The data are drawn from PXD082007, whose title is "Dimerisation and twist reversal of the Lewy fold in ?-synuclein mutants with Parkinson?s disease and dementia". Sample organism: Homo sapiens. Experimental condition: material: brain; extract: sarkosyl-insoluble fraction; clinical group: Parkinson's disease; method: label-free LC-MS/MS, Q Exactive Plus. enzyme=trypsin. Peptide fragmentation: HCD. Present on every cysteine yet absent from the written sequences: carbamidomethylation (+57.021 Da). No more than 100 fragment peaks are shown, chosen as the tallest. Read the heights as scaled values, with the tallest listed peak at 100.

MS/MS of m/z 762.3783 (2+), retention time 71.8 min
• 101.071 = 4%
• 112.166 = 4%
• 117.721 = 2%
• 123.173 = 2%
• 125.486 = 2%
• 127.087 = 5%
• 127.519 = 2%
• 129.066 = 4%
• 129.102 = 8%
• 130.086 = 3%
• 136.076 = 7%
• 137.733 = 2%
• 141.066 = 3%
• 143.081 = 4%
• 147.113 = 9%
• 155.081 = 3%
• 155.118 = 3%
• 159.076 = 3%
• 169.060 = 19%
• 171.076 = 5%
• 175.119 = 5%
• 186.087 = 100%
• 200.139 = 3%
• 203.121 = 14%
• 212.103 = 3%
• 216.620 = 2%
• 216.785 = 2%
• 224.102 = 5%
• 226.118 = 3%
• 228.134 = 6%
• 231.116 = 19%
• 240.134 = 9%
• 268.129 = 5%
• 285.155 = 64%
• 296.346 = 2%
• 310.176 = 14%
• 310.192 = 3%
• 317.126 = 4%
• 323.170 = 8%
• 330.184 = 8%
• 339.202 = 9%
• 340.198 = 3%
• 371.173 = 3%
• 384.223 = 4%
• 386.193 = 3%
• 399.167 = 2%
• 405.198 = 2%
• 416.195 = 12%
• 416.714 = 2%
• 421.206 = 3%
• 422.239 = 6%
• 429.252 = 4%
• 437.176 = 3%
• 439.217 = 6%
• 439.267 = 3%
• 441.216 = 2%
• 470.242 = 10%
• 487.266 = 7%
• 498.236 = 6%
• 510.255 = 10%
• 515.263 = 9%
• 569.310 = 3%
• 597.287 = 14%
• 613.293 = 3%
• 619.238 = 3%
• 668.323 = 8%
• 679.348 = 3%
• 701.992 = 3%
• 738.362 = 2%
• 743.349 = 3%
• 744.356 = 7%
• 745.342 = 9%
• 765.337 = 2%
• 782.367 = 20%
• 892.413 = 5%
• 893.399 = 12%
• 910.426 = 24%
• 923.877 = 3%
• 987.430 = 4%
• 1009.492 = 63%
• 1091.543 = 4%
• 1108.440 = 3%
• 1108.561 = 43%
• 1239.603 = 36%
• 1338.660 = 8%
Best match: GQVMVVQNASAEYK
How sure: very high, 99%
Intensity explained: 76% | Bond coverage: 12 of 13 | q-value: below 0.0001 | Measured neutral mass: 1522.742 Da
Marked peaks:
ion	m/z
Q immonium	101.071
y1-H2O	129.102
y1-NH3	130.086
Y immonium	136.076
internal AS-H2O	141.066
y1	147.113
internal AS	159.076
b2-NH3	169.060
b2	186.087
internal QV-CO	200.139
internal VM-CO	203.121
internal QV	228.134
internal VM	231.116
b3-NH3	268.129
b3	285.155
y2	310.176
internal VMV	330.184
b4-NH3	399.167
b4	416.195
y3-H2O	421.206
internal VMVV	429.252
y3	439.217
a5	487.266
b5-NH3	498.236
y4	510.255
b5	515.263
y5	597.287
y6	668.323
y7-NH3	765.337
y7	782.367
y8-H2O	892.413
y8-NH3	893.399
y8	910.426
y9	1009.492
y10-NH3	1091.543
y10	1108.561
y11	1239.603
y12	1338.660